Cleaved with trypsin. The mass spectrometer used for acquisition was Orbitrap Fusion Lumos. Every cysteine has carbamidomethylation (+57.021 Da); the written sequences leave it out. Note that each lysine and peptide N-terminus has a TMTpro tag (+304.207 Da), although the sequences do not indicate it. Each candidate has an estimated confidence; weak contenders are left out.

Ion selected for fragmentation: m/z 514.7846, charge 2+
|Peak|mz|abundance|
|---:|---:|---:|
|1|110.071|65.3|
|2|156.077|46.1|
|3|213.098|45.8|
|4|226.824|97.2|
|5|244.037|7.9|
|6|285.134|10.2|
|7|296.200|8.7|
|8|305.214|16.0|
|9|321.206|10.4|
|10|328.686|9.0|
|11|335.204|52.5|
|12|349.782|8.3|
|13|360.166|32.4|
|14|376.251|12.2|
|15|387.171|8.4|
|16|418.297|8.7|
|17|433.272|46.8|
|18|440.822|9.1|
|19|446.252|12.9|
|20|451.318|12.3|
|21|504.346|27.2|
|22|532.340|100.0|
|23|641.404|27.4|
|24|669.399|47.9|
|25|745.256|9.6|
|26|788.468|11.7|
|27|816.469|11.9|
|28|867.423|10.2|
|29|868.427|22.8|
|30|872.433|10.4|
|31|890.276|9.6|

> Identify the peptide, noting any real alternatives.
  AGVHFGH 99%

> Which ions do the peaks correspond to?
- imm H, 110.071
- y1, 156.077
- y2, 213.098
- HF internal, 285.134
- whole tag, 305.214
- b4^2, 335.204
- y3, 360.166
- b1, 376.251
- b2, 433.272
- a3, 504.346
- b3, 532.340
- a4, 641.404
- b4, 669.399
- a5, 788.468
- b5, 816.469

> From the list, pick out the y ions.
y1, y2 and y3.

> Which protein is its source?
Small ribosomal subunit protein uS2 (rpsB, Q6MGY6), residues 12 to 18.

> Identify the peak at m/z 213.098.
m/z 213.098 is assigned as y2, that is, the last 2 residues (GH), charge 1+.